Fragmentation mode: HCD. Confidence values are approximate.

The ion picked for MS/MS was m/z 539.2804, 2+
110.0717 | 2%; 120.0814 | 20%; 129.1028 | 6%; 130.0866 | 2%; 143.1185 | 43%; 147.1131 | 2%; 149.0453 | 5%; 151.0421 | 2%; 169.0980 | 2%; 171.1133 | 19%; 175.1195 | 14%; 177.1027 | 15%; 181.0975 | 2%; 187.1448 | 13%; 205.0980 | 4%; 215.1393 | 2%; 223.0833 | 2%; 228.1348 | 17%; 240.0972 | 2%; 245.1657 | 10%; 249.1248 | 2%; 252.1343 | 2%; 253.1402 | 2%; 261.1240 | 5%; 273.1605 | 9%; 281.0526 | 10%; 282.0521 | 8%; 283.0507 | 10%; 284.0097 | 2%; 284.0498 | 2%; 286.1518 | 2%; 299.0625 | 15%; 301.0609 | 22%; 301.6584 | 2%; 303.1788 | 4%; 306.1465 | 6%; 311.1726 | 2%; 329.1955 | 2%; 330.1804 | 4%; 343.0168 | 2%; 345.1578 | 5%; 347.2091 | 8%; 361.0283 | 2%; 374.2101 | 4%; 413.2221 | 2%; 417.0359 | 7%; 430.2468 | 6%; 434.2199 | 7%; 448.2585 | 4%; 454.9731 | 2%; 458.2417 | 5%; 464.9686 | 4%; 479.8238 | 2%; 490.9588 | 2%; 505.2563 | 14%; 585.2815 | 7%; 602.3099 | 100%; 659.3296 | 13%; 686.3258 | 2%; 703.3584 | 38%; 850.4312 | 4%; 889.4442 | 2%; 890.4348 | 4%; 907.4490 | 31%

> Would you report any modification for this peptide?
No, nothing to report.

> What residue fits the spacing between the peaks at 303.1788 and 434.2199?
The interval measures 131.0411 and matches methionine (M), residue mass 131.0405.

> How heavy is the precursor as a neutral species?
A neutral mass of 1076.546 Da follows from (m/z − 1.00728) × 2.

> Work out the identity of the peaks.
175.1195,y1 +R
303.1788,y2 +Q
434.2199,y3 +M
505.2563,y4 +A
602.3099,y5 +P
301.6584,y5^2+
703.3584,y6 +T
850.4312,y7 +F
907.4490,y8 +G
171.1133,b2 +GL
228.1348,b3 +G
286.1518,y2-NH3
585.2815,y5-NH3
686.3258,y6-NH3
889.4442,y8-H2O
458.2417,b5-H2O
143.1185,a2
169.0980,int(PA)
177.1027,int(GF-CO)
205.0980,int(GF)
249.1248,int(FT)
306.1465,int(GFT)
120.0814,immonium F

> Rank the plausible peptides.
GLGFTPAMQR (99%)

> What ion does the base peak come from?
The ion observed at m/z 602.3099 is y5. It represents the last 5 residues (PAMQR), charge 1+.

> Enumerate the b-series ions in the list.
b2 and b3.

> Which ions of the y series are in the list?
y1, y2, y3, y4, y5, y6, y7 and y8.

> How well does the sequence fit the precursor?
The mass error is +2.4 ppm, as the calculated m/z is 539.2791.